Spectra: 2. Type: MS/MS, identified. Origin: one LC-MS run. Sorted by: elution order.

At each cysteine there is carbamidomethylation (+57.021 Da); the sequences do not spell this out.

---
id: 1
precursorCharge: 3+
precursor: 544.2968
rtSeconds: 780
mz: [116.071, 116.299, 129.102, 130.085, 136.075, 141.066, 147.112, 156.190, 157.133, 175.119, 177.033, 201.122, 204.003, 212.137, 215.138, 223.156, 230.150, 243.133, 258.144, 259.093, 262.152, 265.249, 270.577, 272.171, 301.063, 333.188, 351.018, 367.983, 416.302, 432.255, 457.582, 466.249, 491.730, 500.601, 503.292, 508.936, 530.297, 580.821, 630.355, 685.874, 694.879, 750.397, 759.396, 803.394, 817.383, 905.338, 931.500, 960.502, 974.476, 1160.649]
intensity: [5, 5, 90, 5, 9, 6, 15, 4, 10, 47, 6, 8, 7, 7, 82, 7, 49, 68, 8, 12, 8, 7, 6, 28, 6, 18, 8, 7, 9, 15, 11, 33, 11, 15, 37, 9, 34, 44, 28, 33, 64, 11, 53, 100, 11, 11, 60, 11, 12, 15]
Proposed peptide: IEEVTKKGNEAVASR
Certainty: 0.99
Mods: none
Chemical formula: C68H119N21O25
Calculated monoisotopic mass: 1629.8686 Da
Explained intensity: 70%
Bond coverage: 12 of 14
Protein's organism: Homo sapiens
Residues whose order the peaks leave open: G8-E10
What each peak is: [(175.119, "y1+"), (262.152, "y2+"), (333.188, "y3+"), (432.255, "y4+"), (503.292, "y5+"), (803.394, "y8+"), (931.500, "y9+"), (466.249, "y9++"), (530.297, "y10++"), (580.821, "y11++"), (630.355, "y12++"), (694.879, "y13++"), (759.396, "y14++"), (243.133, "b2+"), (685.874, "y13-H2O++"), (750.397, "y14-H2O++"), (215.138, "a2+"), (201.122, "int VT"), (212.137, "int TK-H2O"), (230.150, "int TK"), (258.144, "int VAS"), (259.093, "int EE")]

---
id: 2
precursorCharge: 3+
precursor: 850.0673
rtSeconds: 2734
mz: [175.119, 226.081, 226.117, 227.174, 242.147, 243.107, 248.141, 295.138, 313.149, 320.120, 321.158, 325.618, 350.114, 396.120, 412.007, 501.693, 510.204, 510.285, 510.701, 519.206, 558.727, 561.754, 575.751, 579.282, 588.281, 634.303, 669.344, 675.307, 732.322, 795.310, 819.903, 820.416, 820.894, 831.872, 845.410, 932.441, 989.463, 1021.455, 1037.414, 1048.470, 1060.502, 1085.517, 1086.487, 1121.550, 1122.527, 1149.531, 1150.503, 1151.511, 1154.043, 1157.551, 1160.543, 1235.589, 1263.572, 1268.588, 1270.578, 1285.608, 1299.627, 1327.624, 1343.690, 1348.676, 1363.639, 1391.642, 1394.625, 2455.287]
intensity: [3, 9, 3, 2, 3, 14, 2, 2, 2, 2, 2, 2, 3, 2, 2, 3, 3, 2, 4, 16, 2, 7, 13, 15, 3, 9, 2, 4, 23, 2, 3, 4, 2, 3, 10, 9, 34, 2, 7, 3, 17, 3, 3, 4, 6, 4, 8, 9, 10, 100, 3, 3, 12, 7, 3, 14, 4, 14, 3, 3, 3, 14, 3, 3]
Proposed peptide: NQCETRTM[Oxidation]LLQPAGSLGSYSYR
Certainty: 0.99
Mods: oxidation on M8
Chemical formula: C106H170N32O37S2
Calculated monoisotopic mass: 2547.1846 Da
Explained intensity: 77%
Bond coverage: 13 of 21
Protein's organism: Homo sapiens
Residues whose order the peaks leave open: N1-Q2, C3-M8, Y19-Y21
What each peak is: [(175.119, "y1+"), (588.281, "y4+"), (675.307, "y5+"), (732.322, "y6+"), (845.410, "y7+"), (932.441, "y8+"), (989.463, "y9+"), (1060.502, "y10+"), (1157.551, "y11+"), (579.282, "y11++"), (1285.608, "y12+"), (243.107, "b2+"), (1037.414, "b8+"), (519.206, "b8++"), (1150.503, "b9+"), (575.751, "b9++"), (1263.572, "b10+"), (1391.642, "b11+"), (321.158, "y2-NH3+"), (1268.588, "y12-NH3+"), (634.303, "y12-H2O++"), (820.894, "y15-H2O++"), (226.081, "b2-NH3+"), (510.204, "b8-H2O++"), (510.701, "b8-NH3++"), (1086.487, "b9-CH4SO+"), (1235.589, "a10+"), (1363.639, "a11+"), (226.117, "int QP"), (227.174, "int LL"), (242.147, "int LQ"), (313.149, "int PAGS"), (1151.511, "b9+ M+1")]

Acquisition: The sample originates from Homo sapiens. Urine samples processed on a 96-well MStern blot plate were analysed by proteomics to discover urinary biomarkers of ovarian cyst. Urine proteins processed on an MStern blot membrane plate, digested, analysed by LC-MS/MS on a Q Exactive with a 75 min gradient in DDA mode, 4 ul injection. Proteins were digested with trypsin. Ions fragmented via HCD.